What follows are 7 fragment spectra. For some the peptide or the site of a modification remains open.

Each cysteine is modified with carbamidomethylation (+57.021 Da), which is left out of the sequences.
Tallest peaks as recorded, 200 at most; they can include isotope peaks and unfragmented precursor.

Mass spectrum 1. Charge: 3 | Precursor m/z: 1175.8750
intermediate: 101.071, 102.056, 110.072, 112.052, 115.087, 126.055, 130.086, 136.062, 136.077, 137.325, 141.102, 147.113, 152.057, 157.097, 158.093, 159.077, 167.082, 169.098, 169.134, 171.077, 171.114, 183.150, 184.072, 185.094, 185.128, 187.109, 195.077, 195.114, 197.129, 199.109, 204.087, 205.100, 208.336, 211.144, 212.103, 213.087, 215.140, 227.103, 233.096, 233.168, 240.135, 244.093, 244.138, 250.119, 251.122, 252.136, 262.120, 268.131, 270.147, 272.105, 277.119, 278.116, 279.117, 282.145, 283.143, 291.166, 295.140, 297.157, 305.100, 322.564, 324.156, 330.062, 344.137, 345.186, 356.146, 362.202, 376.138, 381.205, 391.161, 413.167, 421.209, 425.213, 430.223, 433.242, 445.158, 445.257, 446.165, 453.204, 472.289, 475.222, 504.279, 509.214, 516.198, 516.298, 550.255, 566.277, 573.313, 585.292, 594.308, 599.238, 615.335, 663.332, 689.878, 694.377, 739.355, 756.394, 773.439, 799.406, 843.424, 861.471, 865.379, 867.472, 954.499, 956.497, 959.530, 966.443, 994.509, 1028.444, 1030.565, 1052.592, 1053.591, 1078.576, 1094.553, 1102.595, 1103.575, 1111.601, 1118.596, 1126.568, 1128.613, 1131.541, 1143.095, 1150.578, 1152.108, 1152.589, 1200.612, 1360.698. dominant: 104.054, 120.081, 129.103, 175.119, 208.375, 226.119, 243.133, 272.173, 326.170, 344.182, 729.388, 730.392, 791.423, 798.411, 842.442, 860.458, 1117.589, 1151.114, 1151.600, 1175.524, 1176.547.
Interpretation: LETMFENYPPPEEIKS(+79.97)PVATFKS(+79.97)PQAAAGSK picked at isotope +1 [low]; or LETMFENYPPPEEIKSPVAT(+79.97)FKS(+79.97)PQAAAGSK picked at isotope +1 [very low]
These differ only in where the modification sits.
Protein's organism: Neurospora crassa
Peak annotations for the first candidate: y1 (147.113), y3 (291.166), y4 (362.202), y5 (433.242), y6 (504.279), y8 (729.388), b2 (243.133), b3 (344.182), b4 (475.222), b7 (865.379), b8 (1028.444), y1-H2O (129.103), y1-NH3 (130.086), y9-H3PO4 (798.411), b3-H2O (326.170), a2 (215.140), int(PQA) (297.157), int(PPE) (324.156), int(PEE) (356.146), int(FEN) (391.161), int(PPPE) (421.209), int(PPPEE) (550.255), int(PPPEEI) (663.332), int(PPEEIK) (694.377), Q immonium (101.071), E immonium (102.056), M immonium (104.054), F immonium (120.081), Y immonium (136.077), b2 13C (244.138), b3 13C (345.186), y8 13C (730.392)

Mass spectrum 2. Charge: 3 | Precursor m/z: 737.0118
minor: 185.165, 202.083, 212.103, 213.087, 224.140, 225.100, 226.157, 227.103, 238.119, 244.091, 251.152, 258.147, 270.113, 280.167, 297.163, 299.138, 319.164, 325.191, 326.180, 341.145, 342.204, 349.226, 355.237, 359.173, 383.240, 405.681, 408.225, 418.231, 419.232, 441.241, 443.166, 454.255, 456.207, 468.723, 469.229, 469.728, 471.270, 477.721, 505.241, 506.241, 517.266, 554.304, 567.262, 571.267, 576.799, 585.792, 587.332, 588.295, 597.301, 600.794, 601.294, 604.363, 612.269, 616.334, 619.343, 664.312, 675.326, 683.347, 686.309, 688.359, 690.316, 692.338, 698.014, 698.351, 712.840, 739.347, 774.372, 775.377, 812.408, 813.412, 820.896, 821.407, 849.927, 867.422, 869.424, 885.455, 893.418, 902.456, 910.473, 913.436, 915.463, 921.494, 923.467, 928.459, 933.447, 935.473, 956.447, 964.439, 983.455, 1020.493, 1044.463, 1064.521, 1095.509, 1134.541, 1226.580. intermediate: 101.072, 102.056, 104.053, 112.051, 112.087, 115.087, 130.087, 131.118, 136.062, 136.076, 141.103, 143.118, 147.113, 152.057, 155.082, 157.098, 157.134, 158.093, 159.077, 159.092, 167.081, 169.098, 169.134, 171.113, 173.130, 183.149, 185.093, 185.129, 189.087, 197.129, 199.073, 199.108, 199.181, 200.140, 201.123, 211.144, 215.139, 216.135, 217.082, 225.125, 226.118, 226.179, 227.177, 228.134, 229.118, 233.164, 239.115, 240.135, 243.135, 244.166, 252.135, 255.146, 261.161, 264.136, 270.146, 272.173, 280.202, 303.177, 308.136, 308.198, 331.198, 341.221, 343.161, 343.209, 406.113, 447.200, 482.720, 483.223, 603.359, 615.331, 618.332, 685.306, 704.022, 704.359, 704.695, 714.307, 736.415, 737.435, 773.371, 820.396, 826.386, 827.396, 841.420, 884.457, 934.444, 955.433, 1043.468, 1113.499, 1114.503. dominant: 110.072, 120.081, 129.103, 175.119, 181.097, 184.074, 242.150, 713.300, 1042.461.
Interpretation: S(+79.97)SVSKPARDPSDKPEESPSK picked at isotope +1 [low]; or SSVS(+79.97)KPARDPSDKPEESPSK picked at isotope +1 [very low]; or SS(+79.97)VSKPARDPSDKPEESPSK picked at isotope +1 [very low]
These differ only in where the modification sits.
Protein's organism: Neurospora crassa
Peak annotations for the first candidate: y1 (147.113), y3 (331.198), y4 (418.231), y7 (773.371), y11 2+ (600.794), y15 2+ (820.396), y16 2+ (884.457), b8 (893.418), y1-H2O (129.103), y1-NH3 (130.087), y2-H2O (216.135), y3-H2O 2+ (157.098), b4-H3PO4 (343.161), b9-H3PO4 (910.473), precursor-H3PO4 3+ (704.022), E immonium (102.056), R-NH3 immonium (112.087), y4 13C (419.232), y11 2+ 13C (601.294), precursor-H3PO4 3+ 13C (704.359), precursor-H3PO4 3+ 13C2 (704.695), y7 13C (774.372), y7 13C2 (775.377), y15 2+ 13C (820.896)

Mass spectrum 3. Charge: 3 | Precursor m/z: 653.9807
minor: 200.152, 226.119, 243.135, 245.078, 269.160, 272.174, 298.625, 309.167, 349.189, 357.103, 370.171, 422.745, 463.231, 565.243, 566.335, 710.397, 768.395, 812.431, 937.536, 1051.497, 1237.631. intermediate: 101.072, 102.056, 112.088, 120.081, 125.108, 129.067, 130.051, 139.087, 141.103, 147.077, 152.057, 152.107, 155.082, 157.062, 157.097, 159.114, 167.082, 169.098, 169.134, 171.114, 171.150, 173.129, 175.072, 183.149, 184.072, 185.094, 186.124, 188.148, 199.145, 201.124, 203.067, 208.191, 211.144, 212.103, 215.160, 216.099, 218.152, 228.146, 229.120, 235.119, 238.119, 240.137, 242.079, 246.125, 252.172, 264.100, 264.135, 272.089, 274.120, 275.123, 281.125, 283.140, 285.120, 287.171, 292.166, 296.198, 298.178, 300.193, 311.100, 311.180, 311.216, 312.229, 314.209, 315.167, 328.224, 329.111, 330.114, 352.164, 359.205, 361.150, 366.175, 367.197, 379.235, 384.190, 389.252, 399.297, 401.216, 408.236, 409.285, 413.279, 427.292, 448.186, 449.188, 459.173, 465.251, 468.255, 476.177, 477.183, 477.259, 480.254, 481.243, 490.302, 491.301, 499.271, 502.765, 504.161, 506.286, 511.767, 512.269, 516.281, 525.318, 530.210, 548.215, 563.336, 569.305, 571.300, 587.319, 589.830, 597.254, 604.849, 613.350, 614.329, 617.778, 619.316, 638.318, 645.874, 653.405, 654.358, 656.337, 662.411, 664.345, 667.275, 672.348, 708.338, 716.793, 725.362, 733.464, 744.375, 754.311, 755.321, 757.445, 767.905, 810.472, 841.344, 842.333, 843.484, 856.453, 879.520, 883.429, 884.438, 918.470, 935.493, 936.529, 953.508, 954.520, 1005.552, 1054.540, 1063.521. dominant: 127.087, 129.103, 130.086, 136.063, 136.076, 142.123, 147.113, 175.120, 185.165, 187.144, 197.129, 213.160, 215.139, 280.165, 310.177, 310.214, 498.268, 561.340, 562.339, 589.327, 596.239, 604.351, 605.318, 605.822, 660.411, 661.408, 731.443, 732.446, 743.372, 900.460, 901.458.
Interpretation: LTLVVTNS(+79.97)PLSSAPNS(+79.97)AK picked at isotope +1 [high]; or LTLVVT(+79.97)NSPLSSAPNS(+79.97)AK picked at isotope +1 [very low]
These differ only in where the modification sits.
Intensity explained: 33%
Protein's organism: Neurospora crassa
Peak annotations for the first candidate: y1 (147.113), y2 (218.152), y5 (596.239), y5 2+ (298.625), y6 (667.275), y7 (754.311), y8 (841.344), y10 (1051.497), b2 (215.139), b3 (328.224), b4 (427.292), y1-H2O (129.103), y1-NH3 (130.086), y2-NH3 (201.124), y3-H3PO4 (287.171), y3-H2O 2+ (184.072), y4-H3PO4 (401.216), y5-H3PO4 (498.268), y6-H3PO4 (569.305), y7-H3PO4 (656.337), y8-H3PO4 (743.372), y9-H3PO4 (856.453), y10-H3PO4 (953.508), y10-H3PO4 2+ (477.259), y12-H3PO4 2+ (617.778), b2-H2O (197.129), b3-H2O (310.214), b4-H2O (409.285), b8-H3PO4 (810.472), a2 (187.144), a4 (399.297), int(PLS-H2O) (280.165), int(APN) (283.140), int(TLV-H2O) (296.198), int(PLS) (298.178), int(VVT) (300.193), int(LVV) (312.229), int(TLV) (314.209), int(VTN) (315.167), int(SAPN) (370.171), int(TLVV) (413.279), a2 13C (188.148), b3-H2O 13C (311.216), y5-H3PO4 13C (499.271), y8-H3PO4 13C (744.375), y7 13C (755.321)

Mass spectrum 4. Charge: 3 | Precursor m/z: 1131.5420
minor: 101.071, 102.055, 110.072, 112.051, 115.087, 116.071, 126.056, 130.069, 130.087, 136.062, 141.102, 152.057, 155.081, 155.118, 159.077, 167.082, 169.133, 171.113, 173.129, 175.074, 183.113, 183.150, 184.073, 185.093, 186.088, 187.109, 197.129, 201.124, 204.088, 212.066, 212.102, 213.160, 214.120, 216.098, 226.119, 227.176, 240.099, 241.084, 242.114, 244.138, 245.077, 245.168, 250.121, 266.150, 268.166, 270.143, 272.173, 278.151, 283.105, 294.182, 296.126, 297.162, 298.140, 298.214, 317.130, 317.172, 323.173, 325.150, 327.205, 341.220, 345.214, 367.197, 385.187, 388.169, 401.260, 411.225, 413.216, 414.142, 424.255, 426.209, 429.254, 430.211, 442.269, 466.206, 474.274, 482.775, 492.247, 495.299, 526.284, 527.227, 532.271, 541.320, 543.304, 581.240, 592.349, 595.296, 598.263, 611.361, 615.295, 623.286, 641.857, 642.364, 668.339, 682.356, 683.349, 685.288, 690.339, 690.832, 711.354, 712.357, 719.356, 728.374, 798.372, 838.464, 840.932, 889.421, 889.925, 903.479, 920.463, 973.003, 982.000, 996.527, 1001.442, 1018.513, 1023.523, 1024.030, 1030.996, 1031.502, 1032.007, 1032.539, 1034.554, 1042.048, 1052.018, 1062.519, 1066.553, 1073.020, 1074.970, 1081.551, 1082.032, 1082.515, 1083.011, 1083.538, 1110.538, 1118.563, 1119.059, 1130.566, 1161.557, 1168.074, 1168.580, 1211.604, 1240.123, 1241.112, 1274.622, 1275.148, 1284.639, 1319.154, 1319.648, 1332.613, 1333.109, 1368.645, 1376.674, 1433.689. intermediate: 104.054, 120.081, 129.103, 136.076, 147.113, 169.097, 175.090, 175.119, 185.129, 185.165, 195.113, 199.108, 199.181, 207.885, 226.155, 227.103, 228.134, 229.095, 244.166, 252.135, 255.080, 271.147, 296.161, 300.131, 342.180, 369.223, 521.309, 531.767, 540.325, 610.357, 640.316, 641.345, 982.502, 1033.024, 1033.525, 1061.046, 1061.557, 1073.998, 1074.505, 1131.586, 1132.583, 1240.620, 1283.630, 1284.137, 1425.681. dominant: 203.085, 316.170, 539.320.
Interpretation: MAILNNASGSVDASPSVSRAST(+79.97)EEVEVAPPTPK picked at isotope +1 [very low]; or MAILNNASGSVDASPSVSRAS(+79.97)TEEVEVAPPTPK picked at isotope +1 [very low]; or MAILNNASGSVDASPS(+79.97)VSRASTEEVEVAPPTPK picked at isotope +1 [very low]; or MAILNNASGSVDASPSVS(+79.97)RASTEEVEVAPPTPK picked at isotope +1 [very low]
These differ only in where the modification sits.
Protein's organism: Neurospora crassa
Peak annotations for the first candidate: y1 (147.113), y2 (244.166), y3 (345.214), y4 (442.269), y5 (539.320), y6 (610.357), y8 (838.464), y16 2+ (889.421), y19 2+ (1030.996), b2 (203.085), b3 (316.170), b4 (429.254), b7 (728.374), y1-H2O (129.103), y1-NH3 (130.087), y2-H2O (226.155), y3-H2O (327.205), y4-H2O (424.255), y5-H2O (521.309), y6-H2O (592.349), y8-NH3 2+ (411.225), y13-H3PO4 2+ (683.349), y21-H3PO4 2+ (1061.046), y22-H3PO4 2+ (1118.563), y24-H3PO4 2+ (1211.604), y25-H3PO4 2+ (1240.123), y26-H3PO4 2+ (1283.630), y27-H3PO4 2+ (1319.154), b6-NH3 (640.316), b7-NH3 (711.354), b19-H2O 2+ (920.463), a2 (175.090), a4 (401.260), int(AP-CO) (141.102), int(AS) (159.077), int(SP-H2O) (167.082), int(AP) (169.097), int(VA) (171.113), int(SP) (185.093), int(AI) (185.129), int(NA) (186.088), int(SV) (187.109), int(PP) (195.113), int(PT) (199.108), int(IL-CO) (199.181), int(ASG) (216.098), int(IL) (227.176), int(LN) (228.134), int(NN) (229.095), int(APP) (266.150), int(VAP) (268.166), int(PPT-H2O) (278.151), int(PPT) (296.161), int(AIL) (298.214), int(NNA) (300.131), int(ILN) (341.220), int(LNN) (342.180), int(APPT) (367.197), int(LNNA) (413.216), E immonium (102.055), M immonium (104.054), b2 13C (204.088), y2 13C (245.168), int(PPT) 13C (297.162), b3 13C (317.172), y5 13C (540.325), y6 13C (611.361), b7-NH3 13C (712.357), y16 2+ 13C (889.925), y19 2+ 13C (1031.502), y19 2+ 13C2 (1032.007), y21-H3PO4 2+ 13C (1061.557), y22-H3PO4 2+ 13C (1119.059), y25-H3PO4 2+ 13C (1240.620), y25-H3PO4 2+ 13C2 (1241.112), y26-H3PO4 2+ 13C (1284.137), y26-H3PO4 2+ 13C2 (1284.639), y27-H3PO4 2+ 13C (1319.648)

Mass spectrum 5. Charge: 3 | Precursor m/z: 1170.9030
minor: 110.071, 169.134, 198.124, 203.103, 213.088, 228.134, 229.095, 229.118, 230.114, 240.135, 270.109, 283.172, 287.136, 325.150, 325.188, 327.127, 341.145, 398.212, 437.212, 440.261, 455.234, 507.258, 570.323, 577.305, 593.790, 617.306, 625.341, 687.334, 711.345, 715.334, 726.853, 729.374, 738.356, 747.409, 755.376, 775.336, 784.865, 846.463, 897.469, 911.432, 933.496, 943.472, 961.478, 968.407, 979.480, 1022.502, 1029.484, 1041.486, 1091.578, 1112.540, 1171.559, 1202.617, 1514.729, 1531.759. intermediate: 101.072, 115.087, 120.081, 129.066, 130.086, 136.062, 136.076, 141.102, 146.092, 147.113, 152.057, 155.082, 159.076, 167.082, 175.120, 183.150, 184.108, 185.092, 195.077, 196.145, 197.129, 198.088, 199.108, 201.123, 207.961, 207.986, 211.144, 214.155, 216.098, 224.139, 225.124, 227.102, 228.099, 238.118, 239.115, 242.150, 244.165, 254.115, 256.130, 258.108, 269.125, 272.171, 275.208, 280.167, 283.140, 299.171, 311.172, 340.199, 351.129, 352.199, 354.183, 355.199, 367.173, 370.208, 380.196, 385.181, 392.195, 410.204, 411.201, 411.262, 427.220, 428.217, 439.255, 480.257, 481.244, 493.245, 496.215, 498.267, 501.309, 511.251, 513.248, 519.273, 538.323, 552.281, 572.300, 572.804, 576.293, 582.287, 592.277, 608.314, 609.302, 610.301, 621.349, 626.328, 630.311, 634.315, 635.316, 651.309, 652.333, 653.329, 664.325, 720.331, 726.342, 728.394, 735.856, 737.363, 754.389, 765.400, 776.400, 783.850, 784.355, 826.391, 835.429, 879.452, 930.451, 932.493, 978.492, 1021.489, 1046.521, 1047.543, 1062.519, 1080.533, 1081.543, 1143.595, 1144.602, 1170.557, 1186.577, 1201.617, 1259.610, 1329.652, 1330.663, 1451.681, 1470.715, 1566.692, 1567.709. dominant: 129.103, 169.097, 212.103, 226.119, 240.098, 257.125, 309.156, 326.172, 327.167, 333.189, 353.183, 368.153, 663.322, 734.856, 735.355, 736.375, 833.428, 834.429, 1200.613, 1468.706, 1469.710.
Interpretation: QIQQQQPQTPQTPLDLVPANGAQSDSAS(+79.97)PEKK picked at isotope +1 [moderate]; or QIQQQQPQTPQTPLDLVPANGAQSDS(+79.97)ASPEKK picked at isotope +1 [very low]
These differ only in where the modification sits.
Protein's organism: Neurospora crassa
Peak annotations for the first candidate: y1 (147.113), y2 (275.208), y4 (501.309), y15 (1566.692), y15 2+ (783.850), b2 (242.150), b3 (370.208), b4 (498.267), b5 (626.328), b6 (754.389), b8 (979.480), b9 (1080.533), y1-H2O (129.103), y1-NH3 (130.086), y5-H3PO4 (570.323), y7-H3PO4 (728.394), y9-H3PO4 (930.451), y12-H3PO4 (1186.577), y12-H3PO4 2+ (593.790), y15-H3PO4 (1468.706), y15-H3PO4 2+ (734.856), y15-NH3 2+ (775.336), y26-H3PO4 2+ (1329.652), b2-H2O (224.139), b2-NH3 (225.124), b3-H2O (352.199), b3-NH3 (353.183), b4-H2O (480.257), b4-NH3 (481.244), b5-H2O (608.314), b5-NH3 (609.302), b6-H2O (736.375), b6-NH3 (737.363), b7-H2O (833.428), b8-H2O (961.478), b9-H2O (1062.519), a1 (101.072), a2 (214.155), int(GAQ) (257.125), int(AQS-H2O) (269.125), int(PAN) (283.140), int(AQS) (287.136), int(PQT-H2O) (309.156), int(PLD) (326.172), int(PQT) (327.167), int(PEK) (355.199), int(QQQ) (385.181), int(PANGA) (411.201), int(TPLD) (427.220), int(TPQT) (428.217), int(PLDL) (439.255), int(PLDLV) (538.323), int(PQTPQ) (552.281), int(PQTPLD) (652.333), int(PQTPQT) (653.329), b3-NH3 13C (354.183), int(PLDL) 13C (440.261), b5-NH3 13C (610.301), y15-H3PO4 2+ 13C (735.355), y15-H3PO4 2+ 13C2 (735.856), y15 2+ 13C (784.355), b7-H2O 13C (834.429), b7-H2O 13C2 (835.429), b9 13C (1081.543), y15-H3PO4 13C (1469.710), y15-H3PO4 13C2 (1470.715)

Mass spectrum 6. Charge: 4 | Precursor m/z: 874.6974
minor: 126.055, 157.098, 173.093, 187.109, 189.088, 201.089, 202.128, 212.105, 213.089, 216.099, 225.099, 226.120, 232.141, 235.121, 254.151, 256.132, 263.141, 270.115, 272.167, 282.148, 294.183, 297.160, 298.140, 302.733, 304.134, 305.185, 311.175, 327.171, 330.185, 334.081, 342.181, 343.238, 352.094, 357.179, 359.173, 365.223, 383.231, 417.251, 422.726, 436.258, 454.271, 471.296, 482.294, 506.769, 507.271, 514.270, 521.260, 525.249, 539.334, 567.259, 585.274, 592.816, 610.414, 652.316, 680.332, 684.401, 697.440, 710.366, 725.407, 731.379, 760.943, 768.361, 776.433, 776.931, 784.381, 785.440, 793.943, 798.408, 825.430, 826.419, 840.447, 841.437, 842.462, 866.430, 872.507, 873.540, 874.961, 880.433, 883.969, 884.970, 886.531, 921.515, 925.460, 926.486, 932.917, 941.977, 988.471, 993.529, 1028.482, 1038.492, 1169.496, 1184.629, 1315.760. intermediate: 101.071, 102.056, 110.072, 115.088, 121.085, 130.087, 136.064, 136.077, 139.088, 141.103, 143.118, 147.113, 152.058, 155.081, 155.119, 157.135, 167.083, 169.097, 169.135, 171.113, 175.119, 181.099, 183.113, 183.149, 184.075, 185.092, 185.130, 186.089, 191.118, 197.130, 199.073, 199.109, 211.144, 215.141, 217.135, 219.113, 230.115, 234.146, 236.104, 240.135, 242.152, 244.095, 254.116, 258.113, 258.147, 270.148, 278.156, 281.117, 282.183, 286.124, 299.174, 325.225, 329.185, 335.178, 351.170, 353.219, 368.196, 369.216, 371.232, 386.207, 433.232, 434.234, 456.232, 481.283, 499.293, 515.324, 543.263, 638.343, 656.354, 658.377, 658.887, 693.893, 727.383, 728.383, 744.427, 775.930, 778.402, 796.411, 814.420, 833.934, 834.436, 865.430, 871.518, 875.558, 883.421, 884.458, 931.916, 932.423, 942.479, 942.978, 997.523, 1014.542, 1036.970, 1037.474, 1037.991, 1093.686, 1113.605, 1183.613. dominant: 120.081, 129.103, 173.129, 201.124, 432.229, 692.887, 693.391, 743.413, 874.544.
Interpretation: GLSIQPPFNSLASSLVSEPSS(+79.97)PSFIKPTIPGMK picked at isotope +2 [moderate]; or GLSIQPPFNSLASSLVSEPS(+79.97)SPSFIKPTIPGMK picked at isotope +2 [very low]
These differ only in where the modification sits.
Peak annotations for the first candidate: y1 (147.113), y2 (278.156), y3 (335.178), y4 (432.229), y7 (743.413), y8 (871.518), y8 2+ (436.258), y12 (1315.760), y12 2+ (658.377), y15 2+ (833.934), y17 2+ (941.977), b2 (171.113), b3 (258.147), b4 (371.232), b5 (499.293), y1-H2O (129.103), y1-NH3 (130.087), y7-H2O (725.407), y13-H3PO4 2+ (692.887), b3-H2O (240.135), b4-H2O (353.219), b5-H2O (481.283), a2 (143.118), a4 (343.238), a5 (471.296), int(PGM) (286.124), int(SIQ-H2O) (311.175), int(SIQ) (329.185), int(PSS(+79.97)-H2O) (334.081), int(PSS(+79.97)) (352.094), int(PFN) (359.173), int(TIPG) (369.216), int(NSLA) (386.207), int(PPFNS) (543.263), Q immonium (101.071), E immonium (102.056), F immonium (120.081), F immonium 13C (121.085), int(SIQ) 13C (330.185), y4 13C (433.232), y4 13C2 (434.234), y13-H3PO4 2+ 13C (693.391), y13-H3PO4 2+ 13C2 (693.893), y15 2+ 13C (834.436), y17 2+ 13C (942.479), y17 2+ 13C2 (942.978)

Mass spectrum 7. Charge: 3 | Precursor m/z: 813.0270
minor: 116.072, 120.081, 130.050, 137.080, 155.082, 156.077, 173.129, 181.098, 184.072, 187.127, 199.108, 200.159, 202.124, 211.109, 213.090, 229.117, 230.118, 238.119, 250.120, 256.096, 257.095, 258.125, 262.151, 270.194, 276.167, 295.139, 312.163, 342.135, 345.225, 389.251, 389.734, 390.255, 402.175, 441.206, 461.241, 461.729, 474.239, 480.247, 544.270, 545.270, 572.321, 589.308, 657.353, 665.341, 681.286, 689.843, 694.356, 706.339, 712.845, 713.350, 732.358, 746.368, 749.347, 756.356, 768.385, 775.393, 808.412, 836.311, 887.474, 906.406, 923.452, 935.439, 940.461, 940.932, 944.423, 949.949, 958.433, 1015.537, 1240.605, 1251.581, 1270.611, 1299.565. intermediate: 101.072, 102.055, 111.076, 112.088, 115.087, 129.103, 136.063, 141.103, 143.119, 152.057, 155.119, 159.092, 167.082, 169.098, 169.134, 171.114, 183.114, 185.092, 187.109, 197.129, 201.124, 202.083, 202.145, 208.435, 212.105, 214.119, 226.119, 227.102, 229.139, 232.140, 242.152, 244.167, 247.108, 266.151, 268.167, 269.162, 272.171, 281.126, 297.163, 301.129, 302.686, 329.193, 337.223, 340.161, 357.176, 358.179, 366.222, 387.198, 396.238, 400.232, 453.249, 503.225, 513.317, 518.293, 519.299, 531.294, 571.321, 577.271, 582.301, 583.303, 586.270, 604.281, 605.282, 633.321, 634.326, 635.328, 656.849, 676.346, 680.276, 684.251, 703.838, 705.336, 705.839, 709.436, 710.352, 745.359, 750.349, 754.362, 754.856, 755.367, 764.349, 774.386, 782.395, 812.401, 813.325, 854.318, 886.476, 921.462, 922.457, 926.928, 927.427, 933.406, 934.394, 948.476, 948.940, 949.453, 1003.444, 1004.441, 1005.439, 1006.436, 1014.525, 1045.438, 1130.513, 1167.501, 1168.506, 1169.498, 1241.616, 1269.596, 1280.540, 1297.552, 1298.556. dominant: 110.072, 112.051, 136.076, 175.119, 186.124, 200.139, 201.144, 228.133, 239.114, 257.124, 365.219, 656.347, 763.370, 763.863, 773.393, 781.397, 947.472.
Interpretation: RAS(+79.97)GSYST(+79.97)PQNIQIPSQQASR picked at isotope +1 [very low]; or RASGS(+79.97)YST(+79.97)PQNIQIPSQQASR picked at isotope +1 [very low]; or RAS(+79.97)GSYS(+79.97)TPQNIQIPSQQASR picked at isotope +1 [very low]; or RASGS(+79.97)YS(+79.97)TPQNIQIPSQQASR picked at isotope +1 [very low]
These differ only in where the modification sits.
Peak annotations for the first candidate: y1 (175.119), y2 (262.151), y4 (461.241), y5 (589.308), y6 (676.346), y7 (773.393), y7 2+ (387.198), y8 (886.476), y9 (1014.525), y7-NH3 (756.356), y16-NH3 2+ (940.932), b3-H3PO4 (297.163), b6-H3PO4 (604.281), b6-H2O (684.251), b18-H3PO4 2+ (1003.444), Q immonium (101.072), R-NH3 immonium (112.088), Y immonium (136.076), Y immonium 13C (137.080), b6-H3PO4 13C (605.282), y8 13C (887.474), y9 13C (1015.537)

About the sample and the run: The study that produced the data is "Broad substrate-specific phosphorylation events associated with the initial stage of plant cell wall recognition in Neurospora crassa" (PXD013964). The sample was sourced from Neurospora crassa. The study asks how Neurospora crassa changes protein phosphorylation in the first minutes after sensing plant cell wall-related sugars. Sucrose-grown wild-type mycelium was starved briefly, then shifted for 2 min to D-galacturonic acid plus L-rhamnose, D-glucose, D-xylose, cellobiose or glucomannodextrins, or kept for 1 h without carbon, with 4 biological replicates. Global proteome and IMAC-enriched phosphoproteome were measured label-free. Protease: trypsin. The instrument used was Q Exactive.